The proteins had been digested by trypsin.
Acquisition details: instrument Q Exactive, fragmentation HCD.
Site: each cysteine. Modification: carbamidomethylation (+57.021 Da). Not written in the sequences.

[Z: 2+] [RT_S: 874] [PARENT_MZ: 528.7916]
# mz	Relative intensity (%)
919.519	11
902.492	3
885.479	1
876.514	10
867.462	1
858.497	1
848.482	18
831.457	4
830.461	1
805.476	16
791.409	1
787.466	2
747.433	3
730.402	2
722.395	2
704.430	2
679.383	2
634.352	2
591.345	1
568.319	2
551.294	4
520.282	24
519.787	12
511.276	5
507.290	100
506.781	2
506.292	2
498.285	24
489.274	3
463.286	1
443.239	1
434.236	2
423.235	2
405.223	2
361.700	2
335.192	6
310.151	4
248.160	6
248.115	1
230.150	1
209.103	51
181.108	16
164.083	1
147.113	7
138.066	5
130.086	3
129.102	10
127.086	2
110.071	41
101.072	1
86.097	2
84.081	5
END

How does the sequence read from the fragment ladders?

The uncharged mass of the precursor at m/z 528.7916 (2+) is 1055.569 Da.

y ions read from the C-terminal end; the starting point is water plus a proton (19.018):
y1 147.113: +128.095 = K
y2 248.160: +101.047 = T
y3 335.192: +87.032 = S
y4 506.292: +171.100 = K(+43.01)
y5 634.352: +128.060 = Q
y6 747.433: +113.081 = L/I
y7 848.482: +101.049 = T
y8 919.519: +71.037 = A
Step from the last y ion to MH+: 137.06 = H

The b series goes from the N-terminus, and its starting value is a proton (1.007):
b2 209.103: +208.096 = a gap that fits A + H (order open)
b3 310.151: +101.048 = T
b4 423.235: +113.084 = L/I
b5 551.294: +128.059 = Q
b6 722.395: +171.101 = K(+43.01)
Taking water and the last b ion from MH+ leaves 316.17 = a gap (residues unknown)

The peptide in the match is HATLQK(carb)STK, at 1055.572 Da by calculation. Caveat: nothing in these steps tells L from I.

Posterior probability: 90%
Ion assignments:
84.08 K-17 immonium
86.10 L/I immonium
101.07 Q immonium
110.07 H immonium
129.10 y1-18
130.09 y1-17
147.11 y1
181.11 a2
209.10 b2
230.15 y2-18
248.16 y2
310.15 b3
335.19 y3
361.70 b6^2+
423.24 b4
506.29 y4
519.79 precursor-18^2+
520.28 precursor-17^2+
551.29 b5
634.35 y5
722.40 b6
730.40 y6-17
747.43 y6
791.41 b7-18
831.46 y7-17
848.48 y7
902.49 y8-17
919.52 y8